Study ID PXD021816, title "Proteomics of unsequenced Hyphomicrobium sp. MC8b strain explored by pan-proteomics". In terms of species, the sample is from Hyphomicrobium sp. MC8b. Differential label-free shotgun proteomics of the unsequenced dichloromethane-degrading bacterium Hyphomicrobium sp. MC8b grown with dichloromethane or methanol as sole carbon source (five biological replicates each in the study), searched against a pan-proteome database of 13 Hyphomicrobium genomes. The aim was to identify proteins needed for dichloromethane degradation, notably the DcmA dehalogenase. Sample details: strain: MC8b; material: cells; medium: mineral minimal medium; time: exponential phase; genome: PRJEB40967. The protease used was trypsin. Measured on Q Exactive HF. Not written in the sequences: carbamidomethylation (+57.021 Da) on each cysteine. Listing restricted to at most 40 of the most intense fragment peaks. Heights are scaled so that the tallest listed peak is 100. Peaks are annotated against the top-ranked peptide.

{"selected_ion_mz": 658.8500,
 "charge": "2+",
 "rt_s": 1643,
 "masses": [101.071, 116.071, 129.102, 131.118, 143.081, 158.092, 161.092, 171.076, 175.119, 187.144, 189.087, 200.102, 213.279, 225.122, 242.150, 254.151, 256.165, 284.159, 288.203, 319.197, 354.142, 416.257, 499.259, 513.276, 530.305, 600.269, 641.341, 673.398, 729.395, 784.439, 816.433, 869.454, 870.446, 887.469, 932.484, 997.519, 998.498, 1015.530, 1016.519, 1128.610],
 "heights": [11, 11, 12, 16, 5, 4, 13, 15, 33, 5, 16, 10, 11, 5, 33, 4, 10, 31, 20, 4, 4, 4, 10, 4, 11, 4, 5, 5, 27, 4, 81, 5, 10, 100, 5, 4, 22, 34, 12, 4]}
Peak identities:
101.071  imm(Q)
158.092  y1-NH3
161.092  a2
171.076  b2-H2O
175.119  y1
189.087  b2
200.102  QA internal
242.150  LQ internal
284.159  b3-H2O
288.203  y2
416.257  y3
499.259  y9-H2O++
513.276  y4-NH3
530.305  y4
641.341  y5-NH3
729.395  y6
816.433  y7
869.454  y8-H2O
870.446  y8-NH3
887.469  y8
997.519  y9-H2O
998.498  y9-NH3
1015.530  y9
1128.610  y10
Proposed peptide: STLQASAQNQLR - 99%
Mass error: +0.8 ppm
Cleavages seen: 9 of 11
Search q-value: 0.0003
Precursor neutral mass: 1315.685 Da